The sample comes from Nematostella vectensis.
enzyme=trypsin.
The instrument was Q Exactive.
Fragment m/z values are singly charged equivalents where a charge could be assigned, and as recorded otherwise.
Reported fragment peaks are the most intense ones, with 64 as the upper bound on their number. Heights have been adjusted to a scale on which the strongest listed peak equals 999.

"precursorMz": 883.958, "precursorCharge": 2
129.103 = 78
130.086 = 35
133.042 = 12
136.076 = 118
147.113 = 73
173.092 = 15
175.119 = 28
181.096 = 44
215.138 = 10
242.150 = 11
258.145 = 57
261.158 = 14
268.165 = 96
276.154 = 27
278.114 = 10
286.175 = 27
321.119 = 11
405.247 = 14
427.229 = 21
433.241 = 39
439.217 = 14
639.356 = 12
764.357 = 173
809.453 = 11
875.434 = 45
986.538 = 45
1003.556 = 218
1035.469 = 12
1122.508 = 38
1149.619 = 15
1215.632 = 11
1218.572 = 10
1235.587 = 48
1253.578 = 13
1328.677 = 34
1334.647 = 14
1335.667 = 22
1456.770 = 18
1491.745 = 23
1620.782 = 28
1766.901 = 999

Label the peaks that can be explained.
147.113  y1
276.154  y2
439.217  y3
764.357  y6
1035.469  y8
1122.508  y9
1235.587  y10
1334.647  y11
173.092  b2
286.175  b3
433.241  b4
1003.556  b9
1328.677  b12
1491.745  b13
1620.782  b14
129.103  y1-H2O
130.086  y1-NH3
258.145  y2-H2O
1218.572  y10-NH3
268.165  b3-H2O
986.538  b9-NH3
405.247  a4
875.434  precursor-NH3^2
1766.901  precursor
215.138  internal-TL
261.158  internal-LF
278.114  internal-NY
136.076  imm(Y)

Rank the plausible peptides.
ATLFVLSRDPNNYEK
Est. probability: 99%
Other candidates: none found

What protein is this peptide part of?
Lipocalin/cytosolic fatty-acid binding domain-containing protein (NEMVEDRAFT_v1g170611, A7SH61), residues 136 to 150.

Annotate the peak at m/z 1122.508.
It is y9 at m/z 1122.508: the last 9 residues (SRDPNNYEK), charge 1+.

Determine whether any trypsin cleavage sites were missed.
The enzyme failed to cut after R8, giving a count of 1.

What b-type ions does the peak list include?
b2, b3, b4, b9, b12, b13 and b14.